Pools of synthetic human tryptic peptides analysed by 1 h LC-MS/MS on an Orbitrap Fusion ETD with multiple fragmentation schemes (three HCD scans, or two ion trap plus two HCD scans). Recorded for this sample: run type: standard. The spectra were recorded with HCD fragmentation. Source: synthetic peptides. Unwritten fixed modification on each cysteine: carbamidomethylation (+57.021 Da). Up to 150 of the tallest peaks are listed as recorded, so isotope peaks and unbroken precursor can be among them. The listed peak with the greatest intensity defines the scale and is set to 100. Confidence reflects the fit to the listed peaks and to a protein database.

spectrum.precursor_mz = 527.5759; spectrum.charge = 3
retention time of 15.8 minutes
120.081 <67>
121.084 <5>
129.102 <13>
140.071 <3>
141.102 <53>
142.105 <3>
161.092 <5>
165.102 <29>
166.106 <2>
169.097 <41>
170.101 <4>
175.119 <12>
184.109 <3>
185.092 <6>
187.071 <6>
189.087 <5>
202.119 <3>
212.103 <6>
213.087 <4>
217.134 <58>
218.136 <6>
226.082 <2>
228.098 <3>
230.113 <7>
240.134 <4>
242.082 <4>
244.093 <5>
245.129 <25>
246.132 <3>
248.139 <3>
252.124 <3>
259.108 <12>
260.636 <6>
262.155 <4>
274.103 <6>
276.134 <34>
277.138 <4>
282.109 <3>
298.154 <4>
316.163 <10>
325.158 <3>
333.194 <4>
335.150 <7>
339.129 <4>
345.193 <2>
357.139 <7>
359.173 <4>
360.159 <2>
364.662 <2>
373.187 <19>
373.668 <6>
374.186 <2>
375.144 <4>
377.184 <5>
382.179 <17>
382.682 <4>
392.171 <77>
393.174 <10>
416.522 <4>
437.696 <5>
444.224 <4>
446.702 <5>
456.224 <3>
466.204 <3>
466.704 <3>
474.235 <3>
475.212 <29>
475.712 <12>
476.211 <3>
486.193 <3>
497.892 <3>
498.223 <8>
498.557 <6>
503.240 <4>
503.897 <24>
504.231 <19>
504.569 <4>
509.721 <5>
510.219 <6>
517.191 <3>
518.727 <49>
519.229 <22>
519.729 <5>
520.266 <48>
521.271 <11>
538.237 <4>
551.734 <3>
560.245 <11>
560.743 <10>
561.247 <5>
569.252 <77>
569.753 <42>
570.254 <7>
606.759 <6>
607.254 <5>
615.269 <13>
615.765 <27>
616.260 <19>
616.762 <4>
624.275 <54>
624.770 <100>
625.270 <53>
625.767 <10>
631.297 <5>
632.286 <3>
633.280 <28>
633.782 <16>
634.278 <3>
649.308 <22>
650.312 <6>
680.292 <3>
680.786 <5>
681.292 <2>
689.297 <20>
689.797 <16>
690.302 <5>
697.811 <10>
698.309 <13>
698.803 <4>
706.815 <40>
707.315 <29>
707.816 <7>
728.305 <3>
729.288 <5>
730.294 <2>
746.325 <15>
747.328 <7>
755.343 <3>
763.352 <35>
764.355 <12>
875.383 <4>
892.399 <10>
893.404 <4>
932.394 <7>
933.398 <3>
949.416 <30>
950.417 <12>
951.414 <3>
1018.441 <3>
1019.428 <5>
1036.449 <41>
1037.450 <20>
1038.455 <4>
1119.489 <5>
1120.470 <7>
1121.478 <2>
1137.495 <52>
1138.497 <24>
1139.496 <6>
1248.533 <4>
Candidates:
1. APFQTSGENEKGCR (very strong, 99%)
Modifications: only the fixed ones
Calculated monoisotopic mass: 1579.7049 Da
Error: +0.6 ppm
Matched intensity: 85%
Bond coverage: 13 of 13
Order taken from the database: none
Peak assignments: 624.770 [y11-NH3 2+] | 392.171 [y3] | 569.252 [y10 2+] | 120.081 [F immonium] | 217.134 [PF-CO internal] | 624.275 [y11-H2O 2+] | 625.270 [y11-NH3 2+ iso1] | 141.102 [a2] | 1137.495 [y10] | 518.727 [y9 2+] | 520.266 [y4] | 569.753 [y10 2+ iso1] | 1036.449 [y9] | 169.097 [b2] | 706.815 [y12 2+] | 763.352 [y6] | 276.134 [FQ internal] | 949.416 [y8] | 707.315 [y12 2+ iso1] | 475.212 [y8 2+] | 633.280 [y11 2+] | 245.129 [PF internal] | 1138.497 [y10 iso1] | 503.897 [y13 3+] | 519.229 [y9 2+ iso1] | 649.308 [y5] | 1037.450 [y9 iso1] | 504.231 [y13 3+ iso1] | 373.187 [PFQ internal] | 382.179 [y6 2+] | 633.782 [y11 2+ iso1] | 746.325 [y6-NH3] | 698.309 [y12-H2O 2+ iso1] | 764.355 [y6 iso1] | 950.417 [y8 iso1] | 475.712 [y8 2+ iso1] | 175.119 [y1] | 521.271 [y4 iso1] | 560.245 [y10-H2O 2+] | 560.743 [y10-H2O 2+ iso1] | 697.811 [y12-H2O 2+] | 393.174 [y3 iso1] | 625.767 [y11-NH3 2+ iso2] | 892.399 [y7] | 316.163 [b3] | 707.816 [y12 2+ iso2] | 570.254 [y10 2+ iso2] | 747.328 [y6-NH3 iso1] | 335.150 [y2] | 230.113 [QT internal] | 1120.470 [y10-NH3] | 373.668 [y6-NH3 2+] | 212.103 [QT-H2O internal] | 274.103 [SGE internal] | 260.636 [y4 2+] | 510.219 [y9-NH3 2+] | 187.071 [GE internal] | 218.136 [PF-CO internal iso1] | 650.312 [y5 iso1] | 1139.496 [y10 iso2] | 509.721 [y9-H2O 2+] | 446.702 [y7 2+] | 377.184 [FQT internal] | 161.092 [TS-CO internal] | 244.093 [EN internal] | 519.729 [y9 2+ iso2] | 631.297 [y5-H2O] | 561.247 [y10-H2O 2+ iso2] | 1119.489 [y10-H2O] | 1019.428 [y9-NH3] | 437.696 [y7-H2O 2+] | 189.087 [TS internal] | 121.084 [F immonium iso1] | 444.224 [b4] | 375.144 [y3-NH3] | 504.569 [y13 3+ iso2] | 503.240 [y4-NH3] | 1038.455 [y9 iso2] | 382.682 [y6 2+ iso1] | 1248.533 [y11-NH3] | 893.404 [y7 iso1] | 298.154 [b3-H2O] | 359.173 [FQT-H2O internal] | 277.138 [FQ internal iso1] | 170.101 [b2 iso1] | 248.139 [FQ-CO internal] | 246.132 [PF internal iso1] | 202.119 [QT-CO internal] | 632.286 [y5-NH3] | 1018.441 [y9-H2O] | 466.704 [y8-H2O 2+ iso1] | 474.235 [PFQT internal] | 755.343 [y13 2+] | 252.124 [y4-NH3 2+] | 466.204 [y8-H2O 2+] | 634.278 [y11 2+ iso2] | 325.158 [y5 2+] | 142.105 [a2 iso1] | 476.211 [y8 2+ iso2] | 951.414 [y8 iso2] | 1121.478 [y10-NH3 iso1] | 226.082 [EN-H2O internal]